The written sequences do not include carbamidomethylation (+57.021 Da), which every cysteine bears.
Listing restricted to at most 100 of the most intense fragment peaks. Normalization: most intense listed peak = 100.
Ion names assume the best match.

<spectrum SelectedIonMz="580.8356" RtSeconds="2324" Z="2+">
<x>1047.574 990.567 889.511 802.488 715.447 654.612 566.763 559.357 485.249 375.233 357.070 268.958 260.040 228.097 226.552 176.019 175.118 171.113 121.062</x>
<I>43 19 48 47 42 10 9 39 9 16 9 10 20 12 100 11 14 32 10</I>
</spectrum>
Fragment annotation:
ion	m/z
y1	175.118
y3	375.233
y5	559.357
y7	715.447
y8	802.488
y9	889.511
y10	990.567
y11	1047.574
b2	171.113
Leading candidate: IGTSSGVAIVTR
Assignment confidence: 99%
Other possibilities: none close
Chemical formula: C49H89N15O17
Precursor mass error: +0.5 ppm
Cleavages seen: 8 of 11
Protein: Deoxyribose-phosphate aldolase (deoC, A0A1M7RTX6)
Residues: 230-241
Observed mass: 1159.657 Da
Order taken from the database: G6-V7, A8-I9, V10-T11

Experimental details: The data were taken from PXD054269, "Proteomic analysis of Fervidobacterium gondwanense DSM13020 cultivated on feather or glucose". Species: Fervidobacterium gondwanense DSM 13020. Conditions of this sample: strain: DSM 13020; genome: CP126501. Digestion of the proteins employed trypsin. Acquired on Orbitrap Exploris 480.